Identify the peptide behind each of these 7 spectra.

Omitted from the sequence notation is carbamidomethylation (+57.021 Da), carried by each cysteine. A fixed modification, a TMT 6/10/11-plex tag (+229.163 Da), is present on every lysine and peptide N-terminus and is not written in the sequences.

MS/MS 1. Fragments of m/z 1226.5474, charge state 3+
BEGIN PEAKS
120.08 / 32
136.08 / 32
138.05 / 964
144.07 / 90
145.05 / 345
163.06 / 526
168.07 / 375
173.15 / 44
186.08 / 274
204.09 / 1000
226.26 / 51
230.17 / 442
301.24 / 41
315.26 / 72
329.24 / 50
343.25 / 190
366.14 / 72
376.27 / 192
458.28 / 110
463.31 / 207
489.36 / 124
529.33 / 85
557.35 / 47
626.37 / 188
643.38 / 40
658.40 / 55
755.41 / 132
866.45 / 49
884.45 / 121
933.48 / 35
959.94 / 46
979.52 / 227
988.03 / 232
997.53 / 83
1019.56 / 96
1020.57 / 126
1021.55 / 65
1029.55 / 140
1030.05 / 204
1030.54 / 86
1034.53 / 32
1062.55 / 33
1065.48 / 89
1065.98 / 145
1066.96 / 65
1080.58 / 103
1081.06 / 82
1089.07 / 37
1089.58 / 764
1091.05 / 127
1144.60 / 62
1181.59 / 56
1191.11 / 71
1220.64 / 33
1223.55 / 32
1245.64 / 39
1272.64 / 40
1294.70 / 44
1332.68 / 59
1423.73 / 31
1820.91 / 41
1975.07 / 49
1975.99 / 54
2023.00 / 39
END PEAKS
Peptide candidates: {"LWN(HexNAc2Hex8)STFLEEYSK": "90%"}
Precursor error: -3.1 ppm
Organism: Homo sapiens
Measured neutral mass: 3676.620 Da
Explained peaks:
m/z 376.27: y1
m/z 463.31: y2
m/z 626.37: y3
m/z 755.41: y4
m/z 884.45: y5
m/z 997.53: y6
m/z 1144.60: y7
m/z 1245.64: y8
m/z 1332.68: y9
m/z 343.25: b1
m/z 529.33: b2
m/z 643.38: b3
m/z 1220.64: b8
m/z 866.45: y5-H2O
m/z 979.52: y6-H2O
m/z 315.26: a1
m/z 138.05: HexNAc fragment oxonium
m/z 144.07: HexNAc fragment oxonium
m/z 168.07: HexNAc-2H2O oxonium
m/z 186.08: HexNAc-H2O oxonium
m/z 204.09: HexNAc oxonium
m/z 366.14: HexHexNAc oxonium
m/z 988.03: Y0(2+)
m/z 1089.58: Y1(2+)
m/z 1191.11: Y2(2+)
m/z 1975.07: Y0
m/z 120.08: imm(F)
m/z 136.08: imm(Y)
m/z 230.17: intact tag

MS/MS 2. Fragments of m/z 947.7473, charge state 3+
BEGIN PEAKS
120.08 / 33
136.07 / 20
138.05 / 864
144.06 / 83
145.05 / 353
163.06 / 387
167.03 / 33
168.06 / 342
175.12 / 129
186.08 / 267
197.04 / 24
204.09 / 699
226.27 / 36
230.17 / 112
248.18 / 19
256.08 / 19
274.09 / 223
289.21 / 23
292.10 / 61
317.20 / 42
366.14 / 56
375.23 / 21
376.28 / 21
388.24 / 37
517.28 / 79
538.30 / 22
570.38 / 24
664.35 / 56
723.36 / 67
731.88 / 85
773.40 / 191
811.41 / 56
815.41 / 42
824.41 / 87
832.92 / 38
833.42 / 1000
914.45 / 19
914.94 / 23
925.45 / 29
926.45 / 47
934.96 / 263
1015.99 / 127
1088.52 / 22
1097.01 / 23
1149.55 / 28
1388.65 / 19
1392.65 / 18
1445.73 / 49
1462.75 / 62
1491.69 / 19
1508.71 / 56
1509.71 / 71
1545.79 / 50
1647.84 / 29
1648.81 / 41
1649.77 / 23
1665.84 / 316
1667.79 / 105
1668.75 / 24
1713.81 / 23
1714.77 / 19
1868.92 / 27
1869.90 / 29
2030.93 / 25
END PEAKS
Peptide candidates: {"SAEFFNYTVR plus an N-glycan near 1378 Da; its composition is open": "90%"}
Measured neutral mass: 2840.220 Da
Explained peaks:
m/z 175.12: y1
m/z 375.23: y3
m/z 538.30: y4
m/z 317.20: b1
m/z 388.24: b2
m/z 517.28: b3
m/z 664.35: b4
m/z 811.41: b5
m/z 925.45: b6
m/z 1088.52: b7
m/z 289.21: a1
m/z 138.05: HexNAc fragment oxonium
m/z 144.06: HexNAc fragment oxonium
m/z 168.06: HexNAc-2H2O oxonium
m/z 186.08: HexNAc-H2O oxonium
m/z 204.09: HexNAc oxonium
m/z 366.14: HexHexNAc oxonium
m/z 731.88: Y0(2+)
m/z 833.42: Y1(2+)
m/z 934.96: Y2(2+)
m/z 1015.99: Y3(2+)
m/z 1097.01: Y4(2+)
m/z 1462.75: Y0
m/z 1665.84: Y1
m/z 1868.92: Y2
m/z 120.08: imm(F)
m/z 136.07: imm(Y)
m/z 230.17: intact tag

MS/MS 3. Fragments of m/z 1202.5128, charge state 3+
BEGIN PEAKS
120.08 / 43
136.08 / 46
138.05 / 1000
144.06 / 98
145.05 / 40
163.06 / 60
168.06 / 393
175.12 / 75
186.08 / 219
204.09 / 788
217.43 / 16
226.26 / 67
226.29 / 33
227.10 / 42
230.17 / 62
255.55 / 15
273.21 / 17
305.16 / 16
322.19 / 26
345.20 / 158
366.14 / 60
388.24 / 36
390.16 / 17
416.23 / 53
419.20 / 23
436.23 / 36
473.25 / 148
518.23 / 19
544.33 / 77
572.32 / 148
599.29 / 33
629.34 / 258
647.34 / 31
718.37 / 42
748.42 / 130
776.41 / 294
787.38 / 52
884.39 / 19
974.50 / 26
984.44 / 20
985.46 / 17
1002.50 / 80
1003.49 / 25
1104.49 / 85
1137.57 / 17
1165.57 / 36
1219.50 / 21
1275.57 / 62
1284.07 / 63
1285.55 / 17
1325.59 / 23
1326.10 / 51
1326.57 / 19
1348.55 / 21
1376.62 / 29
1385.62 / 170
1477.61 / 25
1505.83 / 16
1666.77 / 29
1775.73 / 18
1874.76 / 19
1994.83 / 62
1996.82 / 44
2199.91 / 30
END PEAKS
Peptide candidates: {"DAGVGFPEYQEEDNSTYNFR carrying about 1038 Da of N-glycan of unsettled composition": "90%"}
Measured neutral mass: 3604.517 Da
Explained peaks:
m/z 175.12: y1
m/z 322.19: y2
m/z 436.23: y3
m/z 599.29: y4
m/z 787.38: y6
m/z 345.20: b1
m/z 416.23: b2
m/z 473.25: b3
m/z 572.32: b4
m/z 629.34: b5
m/z 776.41: b6
m/z 1002.50: b8
m/z 1165.57: b9
m/z 305.16: y2-NH3
m/z 419.20: y3-NH3
m/z 884.39: y7-NH3
m/z 388.24: a2
m/z 544.33: a4
m/z 748.42: a6
m/z 1137.57: a9
m/z 138.05: HexNAc fragment oxonium
m/z 144.06: HexNAc fragment oxonium
m/z 168.06: HexNAc-2H2O oxonium
m/z 186.08: HexNAc-H2O oxonium
m/z 204.09: HexNAc oxonium
m/z 366.14: HexHexNAc oxonium
m/z 1284.07: Y0(2+)
m/z 1385.62: Y1(2+)
m/z 227.10: internal PE
m/z 390.16: internal PEY
m/z 120.08: imm(F)
m/z 136.08: imm(Y)
m/z 230.17: intact tag

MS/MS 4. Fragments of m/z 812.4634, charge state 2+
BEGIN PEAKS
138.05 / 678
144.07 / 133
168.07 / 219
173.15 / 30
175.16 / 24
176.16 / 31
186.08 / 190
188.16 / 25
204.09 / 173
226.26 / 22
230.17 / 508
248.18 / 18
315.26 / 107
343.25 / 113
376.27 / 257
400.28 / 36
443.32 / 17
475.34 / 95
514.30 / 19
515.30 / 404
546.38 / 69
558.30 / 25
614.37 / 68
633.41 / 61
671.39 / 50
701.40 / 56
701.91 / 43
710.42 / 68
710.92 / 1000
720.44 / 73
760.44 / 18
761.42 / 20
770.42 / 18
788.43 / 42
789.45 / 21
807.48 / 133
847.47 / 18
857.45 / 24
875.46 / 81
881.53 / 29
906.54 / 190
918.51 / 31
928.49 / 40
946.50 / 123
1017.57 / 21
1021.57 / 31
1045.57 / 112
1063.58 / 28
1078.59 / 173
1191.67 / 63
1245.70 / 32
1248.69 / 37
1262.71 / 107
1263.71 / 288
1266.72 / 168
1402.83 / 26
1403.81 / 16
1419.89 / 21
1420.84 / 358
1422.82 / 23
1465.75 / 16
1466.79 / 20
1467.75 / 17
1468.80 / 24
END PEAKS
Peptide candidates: {"IGDVSSSAVK and O-linked sugar of composition HexNAc1 (+203.079 Da), position not fixed by the fragments": "90%"}
Measured neutral mass: 1622.912 Da
Explained peaks:
m/z 376.27: y1
m/z 475.34: y2
m/z 546.38: y3
m/z 633.41: y4
m/z 720.44: y5
m/z 807.48: y6
m/z 906.54: y7
m/z 1021.57: y8
m/z 1078.59: y9
m/z 343.25: b1
m/z 400.28: b2
m/z 515.30: b3
m/z 614.37: b4
m/z 701.40: b5
m/z 788.43: b6
m/z 875.46: b7
m/z 946.50: b8
m/z 1045.57: b9
m/z 770.42: b6-H2O
m/z 857.45: b7-H2O
m/z 928.49: b8-H2O
m/z 315.26: a1
m/z 760.44: a6
m/z 847.47: a7
m/z 918.51: a8
m/z 1017.57: a9
m/z 138.05: HexNAc fragment oxonium
m/z 144.07: HexNAc fragment oxonium
m/z 168.07: HexNAc-2H2O oxonium
m/z 186.08: HexNAc-H2O oxonium
m/z 204.09: HexNAc oxonium
m/z 710.92: Y0(2+)
m/z 1420.84: Y0
m/z 230.17: intact tag

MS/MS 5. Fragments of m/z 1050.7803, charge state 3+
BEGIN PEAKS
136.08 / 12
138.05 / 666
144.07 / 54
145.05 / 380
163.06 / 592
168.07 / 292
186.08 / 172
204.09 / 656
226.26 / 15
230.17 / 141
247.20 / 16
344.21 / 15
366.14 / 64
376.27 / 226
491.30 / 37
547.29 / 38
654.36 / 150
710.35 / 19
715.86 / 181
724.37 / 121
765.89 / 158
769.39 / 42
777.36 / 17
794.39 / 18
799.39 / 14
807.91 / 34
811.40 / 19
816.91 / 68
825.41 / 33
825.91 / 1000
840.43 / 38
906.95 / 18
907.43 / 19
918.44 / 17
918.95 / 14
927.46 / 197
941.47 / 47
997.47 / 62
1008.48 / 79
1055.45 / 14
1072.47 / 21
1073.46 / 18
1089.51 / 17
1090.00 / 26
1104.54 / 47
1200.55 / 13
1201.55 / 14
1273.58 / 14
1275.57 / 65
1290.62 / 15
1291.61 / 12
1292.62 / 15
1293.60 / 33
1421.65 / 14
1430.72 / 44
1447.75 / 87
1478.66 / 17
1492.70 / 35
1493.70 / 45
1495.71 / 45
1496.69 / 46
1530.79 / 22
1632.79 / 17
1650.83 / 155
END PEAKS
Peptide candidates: {"N(HexNAc2Hex8)YTADYDK": "90%"}
Precursor error: -0.6 ppm
Measured neutral mass: 3149.319 Da
Explained peaks:
m/z 376.27: y1
m/z 491.30: y2
m/z 654.36: y3
m/z 769.39: y4
m/z 840.43: y5
m/z 941.47: y6
m/z 1104.54: y7
m/z 344.21: b1
m/z 794.39: b5
m/z 1072.47: b7
m/z 777.36: b5-NH3
m/z 1055.45: b7-NH3
m/z 138.05: HexNAc fragment oxonium
m/z 144.07: HexNAc fragment oxonium
m/z 168.07: HexNAc-2H2O oxonium
m/z 186.08: HexNAc-H2O oxonium
m/z 204.09: HexNAc oxonium
m/z 366.14: HexHexNAc oxonium
m/z 724.37: Y0(2+)
m/z 825.91: Y1(2+)
m/z 927.46: Y2(2+)
m/z 1008.48: Y3(2+)
m/z 1089.51: Y4(2+)
m/z 1447.75: Y0
m/z 1650.83: Y1
m/z 136.08: imm(Y)
m/z 230.17: intact tag

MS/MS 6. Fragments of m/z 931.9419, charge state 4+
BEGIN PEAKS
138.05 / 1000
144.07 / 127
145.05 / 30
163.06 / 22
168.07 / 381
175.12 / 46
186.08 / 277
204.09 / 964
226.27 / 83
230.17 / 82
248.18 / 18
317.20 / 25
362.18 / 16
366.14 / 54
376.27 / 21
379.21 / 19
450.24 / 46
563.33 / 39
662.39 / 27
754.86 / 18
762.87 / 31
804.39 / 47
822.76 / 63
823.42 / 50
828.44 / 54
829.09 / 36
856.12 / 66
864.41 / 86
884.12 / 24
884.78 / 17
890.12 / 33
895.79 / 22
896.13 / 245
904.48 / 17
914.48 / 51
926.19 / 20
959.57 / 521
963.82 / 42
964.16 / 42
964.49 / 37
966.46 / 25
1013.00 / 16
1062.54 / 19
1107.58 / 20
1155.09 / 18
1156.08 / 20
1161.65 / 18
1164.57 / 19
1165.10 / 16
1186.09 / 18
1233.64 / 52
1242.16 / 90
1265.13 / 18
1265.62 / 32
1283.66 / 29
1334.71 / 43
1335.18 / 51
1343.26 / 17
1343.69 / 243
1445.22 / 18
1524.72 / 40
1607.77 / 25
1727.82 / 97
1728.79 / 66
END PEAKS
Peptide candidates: {"SSCGKENTSDPSLVIAFGR plus an N-glycan near 1241 Da; its composition is open": "90%"}
Measured neutral mass: 3723.738 Da
Explained peaks:
m/z 175.12: y1
m/z 379.21: y3
m/z 450.24: y4
m/z 563.33: y5
m/z 662.39: y6
m/z 959.57: y9
m/z 317.20: b1
m/z 1107.58: b6
m/z 1524.72: b10
m/z 762.87: b10(2+)
m/z 1155.09: b18(2+)
m/z 362.18: y3-NH3
m/z 138.05: HexNAc fragment oxonium
m/z 144.07: HexNAc fragment oxonium
m/z 168.07: HexNAc-2H2O oxonium
m/z 186.08: HexNAc-H2O oxonium
m/z 204.09: HexNAc oxonium
m/z 366.14: HexHexNAc oxonium
m/z 828.44: Y0(3+)
m/z 896.13: Y1(3+)
m/z 963.82: Y2(3+)
m/z 1242.16: Y0(2+)
m/z 1343.69: Y1(2+)
m/z 1445.22: Y2(2+)
m/z 230.17: intact tag

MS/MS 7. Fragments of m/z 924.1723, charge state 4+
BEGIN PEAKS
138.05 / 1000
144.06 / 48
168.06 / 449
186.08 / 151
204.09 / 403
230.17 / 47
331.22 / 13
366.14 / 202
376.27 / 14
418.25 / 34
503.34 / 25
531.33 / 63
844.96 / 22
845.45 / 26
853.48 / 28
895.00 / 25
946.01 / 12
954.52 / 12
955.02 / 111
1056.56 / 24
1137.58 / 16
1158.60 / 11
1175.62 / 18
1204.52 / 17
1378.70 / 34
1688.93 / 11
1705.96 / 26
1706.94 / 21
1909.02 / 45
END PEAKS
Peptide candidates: {"TSIPTINMEN(HexNAc5Hex6)K": "90%"}
Precursor error: -0.6 ppm
Organism: Homo sapiens
Measured neutral mass: 3692.660 Da
Explained peaks:
m/z 376.27: y1
m/z 1175.62: y8
m/z 331.22: b1
m/z 418.25: b2
m/z 531.33: b3
m/z 1158.60: y8-NH3
m/z 503.34: a3
m/z 138.05: HexNAc fragment oxonium
m/z 144.06: HexNAc fragment oxonium
m/z 168.06: HexNAc-2H2O oxonium
m/z 186.08: HexNAc-H2O oxonium
m/z 204.09: HexNAc oxonium
m/z 366.14: HexHexNAc oxonium
m/z 853.48: Y0(2+)
m/z 955.02: Y1(2+)
m/z 1056.56: Y2(2+)
m/z 1137.58: Y3(2+)
m/z 1705.96: Y0
m/z 1909.02: Y1
m/z 230.17: intact tag

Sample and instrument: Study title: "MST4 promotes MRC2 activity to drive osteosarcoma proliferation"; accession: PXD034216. Organism: Homo sapiens. Sample details: strain: SaOS-2; material: osteosarcoma cells; tmt mix: MST4 overexpression and empty vector control, three replicates each. Digested with trypsin. Run on Orbitrap Fusion, fragmented with HCD.